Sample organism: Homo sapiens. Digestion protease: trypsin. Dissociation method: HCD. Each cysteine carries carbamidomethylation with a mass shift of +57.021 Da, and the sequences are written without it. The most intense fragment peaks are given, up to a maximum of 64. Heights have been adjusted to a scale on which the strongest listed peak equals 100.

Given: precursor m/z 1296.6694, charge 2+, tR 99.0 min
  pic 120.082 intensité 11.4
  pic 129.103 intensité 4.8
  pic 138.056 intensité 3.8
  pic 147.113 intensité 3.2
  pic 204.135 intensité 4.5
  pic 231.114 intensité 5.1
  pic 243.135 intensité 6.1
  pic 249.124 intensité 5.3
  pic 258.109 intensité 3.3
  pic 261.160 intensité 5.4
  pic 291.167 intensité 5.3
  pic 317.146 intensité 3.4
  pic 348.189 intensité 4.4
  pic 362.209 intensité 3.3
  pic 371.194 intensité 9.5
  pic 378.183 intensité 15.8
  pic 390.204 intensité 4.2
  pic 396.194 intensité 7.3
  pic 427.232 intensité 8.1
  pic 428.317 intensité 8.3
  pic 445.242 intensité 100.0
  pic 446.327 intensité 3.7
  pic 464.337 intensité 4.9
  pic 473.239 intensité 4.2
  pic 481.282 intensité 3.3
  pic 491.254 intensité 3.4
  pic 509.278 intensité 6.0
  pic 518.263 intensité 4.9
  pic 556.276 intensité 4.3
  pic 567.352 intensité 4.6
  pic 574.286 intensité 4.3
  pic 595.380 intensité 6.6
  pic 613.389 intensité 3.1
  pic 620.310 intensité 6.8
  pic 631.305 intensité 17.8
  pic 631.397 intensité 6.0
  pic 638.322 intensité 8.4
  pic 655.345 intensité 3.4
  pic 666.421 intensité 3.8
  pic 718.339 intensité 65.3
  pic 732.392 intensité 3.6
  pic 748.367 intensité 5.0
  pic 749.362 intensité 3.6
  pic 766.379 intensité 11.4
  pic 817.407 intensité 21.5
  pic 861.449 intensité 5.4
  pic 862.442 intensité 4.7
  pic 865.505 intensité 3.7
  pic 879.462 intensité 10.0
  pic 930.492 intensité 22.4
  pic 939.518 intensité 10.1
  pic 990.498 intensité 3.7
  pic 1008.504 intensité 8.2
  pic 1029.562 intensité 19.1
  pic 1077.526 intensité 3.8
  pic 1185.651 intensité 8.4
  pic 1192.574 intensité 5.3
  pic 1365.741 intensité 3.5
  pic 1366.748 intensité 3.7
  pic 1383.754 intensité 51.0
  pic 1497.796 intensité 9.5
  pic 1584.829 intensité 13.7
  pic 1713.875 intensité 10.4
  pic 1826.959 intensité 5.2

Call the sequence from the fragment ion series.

The precursor ion (m/z 1296.6694, charge 2+) has a neutral mass of 2591.324 Da.

Take water plus a proton (19.018) as the start and read the y series from the C-terminus:
y1 147.113: +128.095 = K
y2 204.135: +57.022 = G
y3 291.167: +87.032 = S
y4 348.189: +57.022 = G
y5 445.242: +97.053 = P
y6 574.286: +129.044 = E
y7 631.305: +57.019 = G
y8 718.339: +87.034 = S
y9 817.407: +99.068 = V
y10 930.492: +113.085 = L/I
y11 1029.562: +99.070 = V
y? 1185.651: +156.089 = possibly R, or G + V (order not shown)
y? 1383.754: +198.103 = possibly P + T (order not shown)
y? 1497.796: +114.042 = N
y? 1584.829: +87.033 = S
y? 1713.875: +129.046 = E
y? 1826.959: +113.084 = L/I
MH+ minus the last y ion: 765.37 = a gap (residues unknown)

We read the b series from the N-terminus, starting from a proton (1.007):
b2 249.124: +248.117 = possibly F + T (order not shown)
b3 396.194: +147.070 = F
b4 509.278: +113.084 = L/I
b5 638.322: +129.044 = E
b6 766.379: +128.057 = Q
b7 879.462: +113.083 = L/I
b8 1008.504: +129.042 = E

From these steps alone: (248.117 Da)FLEQLESN(198.103 Da)(156.089 Da)VLVSGEPGSGK. I and L are not distinguished.

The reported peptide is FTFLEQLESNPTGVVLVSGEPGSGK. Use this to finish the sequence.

- FT: calculated 248.116, observed 248.117
- PT: calculated 198.100, observed 198.103
- GV: calculated 156.090, observed 156.089
The whole peptide comes to 2591.312 Da, against 2591.324 measured.

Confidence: 99%
Annotation: {"y1+": 147.113, "y2+": 204.135, "y3+": 291.167, "y4+": 348.189, "y5+": 445.242, "y6+": 574.286, "y7+": 631.305, "y8+": 718.339, "y9+": 817.407, "y10+": 930.492, "y11+": 1029.562, "y13+": 1185.651, "y15+": 1383.754, "y16+": 1497.796, "y17+": 1584.829, "y18+": 1713.875, "y19+": 1826.959, "b2+": 249.124, "b3+": 396.194, "b4+": 509.278, "b5+": 638.322, "b6+": 766.379, "b7+": 879.462, "b8+": 1008.504, "y1-H2O+": 129.103, "y5-H2O+": 427.232, "y6-H2O+": 556.276, "y15-H2O+": 1365.741, "b2-H2O+": 231.114, "b3-H2O+": 378.183, "b5-H2O+": 620.310, "b6-H2O+": 748.367, "b7-H2O+": 861.449, "b7-NH3+": 862.442, "b8-H2O+": 990.498, "b9-H2O+": 1077.526, "a4+": 481.282, "internal LE": 243.135, "internal EQ": 258.109, "internal FL": 261.160, "internal TFL": 362.209, "internal LEQ": 371.194, "internal FLE": 390.204, "internal TFLE": 491.254, "internal FLEQ": 518.263, "internal PTGVVL": 567.352, "imm(F)": 120.082, "y15-H2O+ 13C": 1366.748}